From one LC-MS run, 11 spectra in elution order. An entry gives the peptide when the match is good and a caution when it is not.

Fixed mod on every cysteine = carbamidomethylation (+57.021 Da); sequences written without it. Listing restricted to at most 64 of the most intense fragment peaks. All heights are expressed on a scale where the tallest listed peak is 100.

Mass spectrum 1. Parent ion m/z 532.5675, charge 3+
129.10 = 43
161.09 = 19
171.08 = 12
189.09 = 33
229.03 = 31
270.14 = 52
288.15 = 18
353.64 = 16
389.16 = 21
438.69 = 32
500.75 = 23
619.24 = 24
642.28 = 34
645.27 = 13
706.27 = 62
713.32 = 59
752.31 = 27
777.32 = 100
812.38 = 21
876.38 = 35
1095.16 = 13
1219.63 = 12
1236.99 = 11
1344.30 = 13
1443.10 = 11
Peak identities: nothing assigned
Shortlist: unidentified
A peptide near this m/z would explain some peaks: STVASCM(ox)HR (2+), giving b2+ (189.09), b3+ (288.15), y4+ (619.24), y5+ (706.27), y6+ (777.32), y7+ (876.38)

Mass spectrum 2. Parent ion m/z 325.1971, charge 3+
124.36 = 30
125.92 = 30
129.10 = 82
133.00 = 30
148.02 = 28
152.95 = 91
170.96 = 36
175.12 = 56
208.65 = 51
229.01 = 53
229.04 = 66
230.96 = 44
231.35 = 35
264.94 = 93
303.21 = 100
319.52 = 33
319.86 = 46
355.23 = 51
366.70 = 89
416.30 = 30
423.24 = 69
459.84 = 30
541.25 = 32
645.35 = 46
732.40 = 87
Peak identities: nothing assigned
Shortlist: not identified

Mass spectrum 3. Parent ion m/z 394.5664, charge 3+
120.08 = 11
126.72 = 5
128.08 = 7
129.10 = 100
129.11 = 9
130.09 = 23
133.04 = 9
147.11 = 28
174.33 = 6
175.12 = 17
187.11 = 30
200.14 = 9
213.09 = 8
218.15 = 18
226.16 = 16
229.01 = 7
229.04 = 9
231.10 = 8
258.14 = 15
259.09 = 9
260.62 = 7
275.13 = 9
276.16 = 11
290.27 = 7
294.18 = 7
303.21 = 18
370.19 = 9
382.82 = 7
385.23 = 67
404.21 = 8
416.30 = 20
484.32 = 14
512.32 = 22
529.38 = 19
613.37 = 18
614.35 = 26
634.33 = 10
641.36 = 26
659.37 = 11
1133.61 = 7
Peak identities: nothing assigned
Shortlist: no peptide assigned

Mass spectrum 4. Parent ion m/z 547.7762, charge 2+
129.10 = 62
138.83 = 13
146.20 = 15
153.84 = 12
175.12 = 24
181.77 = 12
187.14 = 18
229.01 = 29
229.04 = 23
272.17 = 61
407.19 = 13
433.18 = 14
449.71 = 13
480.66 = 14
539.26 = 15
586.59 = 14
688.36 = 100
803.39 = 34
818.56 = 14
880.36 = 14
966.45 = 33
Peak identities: y1+ (175.12), y6+ (688.36), y7+ (803.39), y8+ (966.45), b3+ (407.19), parent-NH3++ (539.26)
Shortlist: {"KYDPELSSR": "90%"}

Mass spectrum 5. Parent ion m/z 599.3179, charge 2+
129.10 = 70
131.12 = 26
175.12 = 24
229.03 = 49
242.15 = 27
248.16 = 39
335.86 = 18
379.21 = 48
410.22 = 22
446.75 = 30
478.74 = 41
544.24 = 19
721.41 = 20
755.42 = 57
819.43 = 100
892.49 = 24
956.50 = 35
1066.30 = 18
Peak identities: nothing assigned
Shortlist: not identified

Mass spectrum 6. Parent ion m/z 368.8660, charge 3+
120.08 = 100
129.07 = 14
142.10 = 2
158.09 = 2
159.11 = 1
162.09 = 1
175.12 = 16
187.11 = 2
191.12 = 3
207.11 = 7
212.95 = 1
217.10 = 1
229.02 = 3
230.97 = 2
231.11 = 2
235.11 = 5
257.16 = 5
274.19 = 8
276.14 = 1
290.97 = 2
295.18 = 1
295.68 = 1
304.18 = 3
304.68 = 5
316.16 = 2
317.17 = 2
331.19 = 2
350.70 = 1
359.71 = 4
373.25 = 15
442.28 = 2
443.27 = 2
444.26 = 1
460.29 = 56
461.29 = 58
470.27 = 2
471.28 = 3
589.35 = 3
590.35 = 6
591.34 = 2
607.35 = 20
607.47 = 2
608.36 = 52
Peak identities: nothing assigned
Shortlist: no reliable match

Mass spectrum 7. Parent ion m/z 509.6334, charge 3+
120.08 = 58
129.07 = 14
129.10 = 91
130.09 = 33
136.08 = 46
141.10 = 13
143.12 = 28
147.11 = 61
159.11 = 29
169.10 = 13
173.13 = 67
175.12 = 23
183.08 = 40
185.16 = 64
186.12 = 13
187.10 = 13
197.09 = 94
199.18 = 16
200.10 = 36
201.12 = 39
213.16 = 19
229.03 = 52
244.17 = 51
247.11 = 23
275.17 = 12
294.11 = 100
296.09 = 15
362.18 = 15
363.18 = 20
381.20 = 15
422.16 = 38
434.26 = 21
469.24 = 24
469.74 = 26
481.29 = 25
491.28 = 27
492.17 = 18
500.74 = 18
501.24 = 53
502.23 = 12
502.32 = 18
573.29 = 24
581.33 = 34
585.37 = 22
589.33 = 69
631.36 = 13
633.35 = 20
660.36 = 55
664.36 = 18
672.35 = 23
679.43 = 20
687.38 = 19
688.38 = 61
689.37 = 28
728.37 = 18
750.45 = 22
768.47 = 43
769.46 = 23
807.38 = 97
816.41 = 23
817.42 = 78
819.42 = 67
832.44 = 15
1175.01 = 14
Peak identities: y1+ (147.11), y6+ (589.33), y7+ (660.36), b8+ (768.47), b9++ (434.26), y1-H2O+ (129.10), y1-NH3+ (130.09), b8-H2O+ (750.45)
Shortlist: {"KPTVALSAVAGASQVK": "75%"}

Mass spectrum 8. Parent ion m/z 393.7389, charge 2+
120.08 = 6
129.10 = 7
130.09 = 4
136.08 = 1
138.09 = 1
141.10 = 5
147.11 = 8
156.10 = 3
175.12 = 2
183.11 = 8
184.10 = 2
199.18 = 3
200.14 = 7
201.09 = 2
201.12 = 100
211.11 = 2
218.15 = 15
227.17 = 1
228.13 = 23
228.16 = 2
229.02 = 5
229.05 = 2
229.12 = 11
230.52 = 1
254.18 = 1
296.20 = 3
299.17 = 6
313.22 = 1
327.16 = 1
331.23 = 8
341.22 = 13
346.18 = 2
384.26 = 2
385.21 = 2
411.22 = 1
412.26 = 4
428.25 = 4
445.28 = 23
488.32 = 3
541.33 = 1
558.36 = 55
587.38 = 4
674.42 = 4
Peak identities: y1+ (147.11), y2+ (218.15), y3+ (331.23), y4+ (445.28), y5+ (558.36), b2+ (229.12), y1-H2O+ (129.10), y1-NH3+ (130.09), y2-H2O+ (200.14), y3-H2O+ (313.22), y4-NH3+ (428.25), y5-NH3+ (541.33), b2-H2O+ (211.11), a2+ (201.12), int(LI-CO) (199.18), int(LI) (227.17), int(IN) (228.13), int(NLA) (299.17), int(LIN) (341.22), int(INLA) (412.26)
Shortlist: {"DLINLAK": "85%"}

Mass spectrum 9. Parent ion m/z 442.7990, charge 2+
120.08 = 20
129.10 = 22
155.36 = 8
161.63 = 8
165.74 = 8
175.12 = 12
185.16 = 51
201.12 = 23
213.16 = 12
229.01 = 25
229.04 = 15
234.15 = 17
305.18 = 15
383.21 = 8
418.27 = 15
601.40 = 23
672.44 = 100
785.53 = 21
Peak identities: y1+ (175.12), y5+ (601.40), y6+ (672.44), y7+ (785.53), b2+ (213.16), a2+ (185.16), int(SL) (201.12)
Shortlist: {"VLASLIIR": "85%"}

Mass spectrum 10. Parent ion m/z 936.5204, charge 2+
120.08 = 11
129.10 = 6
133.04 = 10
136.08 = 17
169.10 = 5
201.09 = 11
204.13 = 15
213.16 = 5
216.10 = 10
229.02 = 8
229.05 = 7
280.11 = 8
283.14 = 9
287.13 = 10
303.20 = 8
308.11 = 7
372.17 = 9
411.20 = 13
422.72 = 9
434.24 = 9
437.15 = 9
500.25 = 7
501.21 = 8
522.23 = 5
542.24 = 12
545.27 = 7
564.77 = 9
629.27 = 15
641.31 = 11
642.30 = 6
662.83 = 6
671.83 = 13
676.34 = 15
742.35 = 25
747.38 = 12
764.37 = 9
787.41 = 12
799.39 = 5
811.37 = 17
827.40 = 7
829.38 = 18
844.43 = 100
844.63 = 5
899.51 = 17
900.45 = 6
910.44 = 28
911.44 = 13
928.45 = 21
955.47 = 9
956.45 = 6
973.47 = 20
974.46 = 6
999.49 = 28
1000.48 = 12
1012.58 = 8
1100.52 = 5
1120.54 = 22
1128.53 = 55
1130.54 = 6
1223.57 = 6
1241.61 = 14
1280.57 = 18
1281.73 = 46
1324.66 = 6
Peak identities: nothing assigned
Shortlist: unassigned

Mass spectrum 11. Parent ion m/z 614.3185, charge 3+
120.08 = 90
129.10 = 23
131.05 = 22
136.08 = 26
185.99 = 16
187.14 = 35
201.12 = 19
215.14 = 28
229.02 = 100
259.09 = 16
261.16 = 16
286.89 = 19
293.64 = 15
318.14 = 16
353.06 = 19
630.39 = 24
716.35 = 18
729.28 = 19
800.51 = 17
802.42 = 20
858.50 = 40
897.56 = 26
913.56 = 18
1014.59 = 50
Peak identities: nothing assigned
Shortlist: no reliable match

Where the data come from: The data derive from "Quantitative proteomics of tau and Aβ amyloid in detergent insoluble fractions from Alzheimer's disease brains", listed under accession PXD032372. Origin (species): Homo sapiens. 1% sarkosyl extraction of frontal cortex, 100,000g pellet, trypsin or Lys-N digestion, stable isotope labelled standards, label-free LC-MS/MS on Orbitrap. Experimental condition: material: frontal cortex; clinical group: Alzheimer's disease. The proteins were cleaved with trypsin. Instrument used: Orbitrap Eclipse. Fragmentation used: HCD.